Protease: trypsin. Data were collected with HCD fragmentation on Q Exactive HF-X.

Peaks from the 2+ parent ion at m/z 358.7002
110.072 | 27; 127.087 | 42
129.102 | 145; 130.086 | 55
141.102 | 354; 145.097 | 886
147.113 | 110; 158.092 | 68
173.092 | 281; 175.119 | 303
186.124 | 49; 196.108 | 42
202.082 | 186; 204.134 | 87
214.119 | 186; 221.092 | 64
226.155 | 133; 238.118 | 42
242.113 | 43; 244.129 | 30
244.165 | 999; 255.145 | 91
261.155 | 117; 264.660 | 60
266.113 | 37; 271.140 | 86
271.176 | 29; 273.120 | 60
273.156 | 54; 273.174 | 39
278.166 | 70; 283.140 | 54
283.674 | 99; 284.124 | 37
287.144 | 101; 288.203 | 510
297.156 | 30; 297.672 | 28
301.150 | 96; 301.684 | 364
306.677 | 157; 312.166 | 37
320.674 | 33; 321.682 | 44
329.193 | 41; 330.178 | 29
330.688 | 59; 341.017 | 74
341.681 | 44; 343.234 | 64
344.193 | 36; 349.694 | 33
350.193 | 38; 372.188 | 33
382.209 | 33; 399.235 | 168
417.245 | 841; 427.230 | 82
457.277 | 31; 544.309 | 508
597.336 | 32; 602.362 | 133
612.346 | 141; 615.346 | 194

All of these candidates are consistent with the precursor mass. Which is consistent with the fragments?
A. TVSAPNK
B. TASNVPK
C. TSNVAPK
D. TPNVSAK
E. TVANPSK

Option B: TASNVPK. b and y ions matched to peaks: 3 for A, 7 for B, 4 for C, 2 for D and 2 for E.

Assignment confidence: near certain, 99%
Labelled peaks: y2 (244.165); a2 (145.097); y5 (544.309); b2 (173.092); y6 (615.346); y1-H2O (129.102); y2-H2O (226.155); y1 (147.113); int. SNV (301.150); y3 (343.234); int. ASN (273.120); y1-NH3 (130.086); int. SNV-H2O (283.140); b3-H2O (242.113); p-H2O^2 (349.694); int. ASNV (372.188); y6-H2O (597.336); y4 (457.277)